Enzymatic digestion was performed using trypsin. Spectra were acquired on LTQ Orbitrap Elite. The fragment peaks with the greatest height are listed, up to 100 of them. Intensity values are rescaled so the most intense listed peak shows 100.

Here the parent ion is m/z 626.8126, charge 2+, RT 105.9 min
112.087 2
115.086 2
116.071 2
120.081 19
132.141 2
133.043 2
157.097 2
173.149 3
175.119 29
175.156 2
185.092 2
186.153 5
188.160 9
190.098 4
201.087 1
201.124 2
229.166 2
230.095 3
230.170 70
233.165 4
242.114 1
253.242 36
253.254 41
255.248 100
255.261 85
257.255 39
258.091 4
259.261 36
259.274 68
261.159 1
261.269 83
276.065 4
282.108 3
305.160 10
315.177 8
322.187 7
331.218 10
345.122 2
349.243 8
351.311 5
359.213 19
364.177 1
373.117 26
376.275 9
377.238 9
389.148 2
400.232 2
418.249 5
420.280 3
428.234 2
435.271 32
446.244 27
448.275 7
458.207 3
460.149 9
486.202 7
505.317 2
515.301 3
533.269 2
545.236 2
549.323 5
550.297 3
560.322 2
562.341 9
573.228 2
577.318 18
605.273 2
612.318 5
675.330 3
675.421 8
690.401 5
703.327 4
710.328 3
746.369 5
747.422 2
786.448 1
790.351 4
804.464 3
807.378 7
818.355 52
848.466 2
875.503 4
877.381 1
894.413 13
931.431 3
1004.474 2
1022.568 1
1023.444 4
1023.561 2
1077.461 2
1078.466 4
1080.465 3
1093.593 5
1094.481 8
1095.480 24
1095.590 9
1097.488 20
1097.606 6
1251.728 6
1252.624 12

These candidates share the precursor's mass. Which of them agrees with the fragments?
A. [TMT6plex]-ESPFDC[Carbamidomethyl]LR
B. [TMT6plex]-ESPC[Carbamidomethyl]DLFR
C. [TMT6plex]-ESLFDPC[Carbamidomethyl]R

B = [TMT6plex]-ESPC[Carbamidomethyl]DLFR.

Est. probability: 99%
Assigned peaks:
immonium R-NH3	112.087
immonium F	120.081
immonium C(cam)	133.043
y1	175.119
cleaved tag	230.170
y2-NH3	305.160
y2	322.187
a1	331.218
int(SPC[Carbamidomethyl])	345.122
b1	359.213
int(PC[Carbamidomethyl]D)	373.117
int(C[Carbamidomethyl]DL)	389.148
a2	418.249
b2-H2O	428.234
y3	435.271
b2	446.244
int(SPC[Carbamidomethyl]D)	460.149
int(PC[Carbamidomethyl]DL)	486.202
a3	515.301
y4-NH3	533.269
y4	550.297
a4	675.330
b4	703.327
y5	710.328
y6-NH3	790.351
y6	807.378
b5	818.355
y7-NH3	877.381
y7	894.413
b6	931.431
prec	1252.624
Likely also present: [TMT6plex]-FAELGEK[TMT6plex], 2+, precursor 626.37. Ions: y1 376.275, b2 448.275, y2 505.317, y3 562.341, b3 577.318, y4 675.421, b4 690.401, b5 747.422, y5 804.464, y6 875.503